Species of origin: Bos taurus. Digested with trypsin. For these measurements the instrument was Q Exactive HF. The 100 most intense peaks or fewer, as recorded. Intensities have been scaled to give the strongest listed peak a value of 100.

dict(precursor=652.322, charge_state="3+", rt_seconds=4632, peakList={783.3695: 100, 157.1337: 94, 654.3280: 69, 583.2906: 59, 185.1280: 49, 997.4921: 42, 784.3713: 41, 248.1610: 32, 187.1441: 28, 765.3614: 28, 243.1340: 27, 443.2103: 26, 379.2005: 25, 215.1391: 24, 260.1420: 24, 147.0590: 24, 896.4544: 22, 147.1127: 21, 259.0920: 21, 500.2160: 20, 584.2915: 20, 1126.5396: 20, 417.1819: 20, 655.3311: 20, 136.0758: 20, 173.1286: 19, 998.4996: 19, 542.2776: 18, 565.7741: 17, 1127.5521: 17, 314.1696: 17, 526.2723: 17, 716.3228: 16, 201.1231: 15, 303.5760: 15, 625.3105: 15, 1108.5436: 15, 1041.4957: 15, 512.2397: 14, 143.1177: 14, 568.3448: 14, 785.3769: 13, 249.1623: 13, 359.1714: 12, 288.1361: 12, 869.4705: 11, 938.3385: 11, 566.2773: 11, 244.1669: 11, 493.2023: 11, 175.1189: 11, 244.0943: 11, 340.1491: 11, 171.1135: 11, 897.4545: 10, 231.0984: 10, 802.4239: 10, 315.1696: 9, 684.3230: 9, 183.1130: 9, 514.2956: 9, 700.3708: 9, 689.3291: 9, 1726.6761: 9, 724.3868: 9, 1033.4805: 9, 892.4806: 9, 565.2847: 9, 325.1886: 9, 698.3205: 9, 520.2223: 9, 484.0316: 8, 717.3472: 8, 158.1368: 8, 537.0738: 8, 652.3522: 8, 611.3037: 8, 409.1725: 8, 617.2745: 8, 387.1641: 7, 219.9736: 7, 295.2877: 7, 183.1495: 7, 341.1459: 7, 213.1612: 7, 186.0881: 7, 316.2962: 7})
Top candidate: ALEEVC(pam)IETIEAGFMTK (99%)
Matched intensity: 67% | From protein: Isocitrate dehydrogenase [NADP] cytoplasmic (IDH1, Q9XSG3) | Protein positions: 358-374 | Protein's organism: Bos taurus | Neutral mass: 1953.944 Da
What each peak is: 147.11 y1, 248.16 y2, 379.20 y3, 526.27 y4, 583.29 y5, 654.33 y6, 783.37 y7, 896.45 y8, 997.49 y9, 1126.54 y10, 185.13 b2, 314.17 b3, 443.21 b4, 542.28 b5, 716.32 b6, 565.28 y5-18, 765.36 y7-18, 1108.54 y10-18, 611.30 y11-18^2, 698.32 b6-18, 1041.50 b9-18, 157.13 a2, 187.14 internal TI-28, 215.14 internal TI, 231.10 internal ET, 243.13 internal LE, 259.09 internal EE, 260.14 internal C(pam)I-28, 288.14 internal C(pam)I, 417.18 internal C(pam)IE, 158.14 a2+i, 249.16 y2+i, 584.29 y5+i, 655.33 y6+i, 784.37 y7+i, 785.38 y7+2i, 897.45 y8+i, 998.50 y9+i, 1127.55 y10+i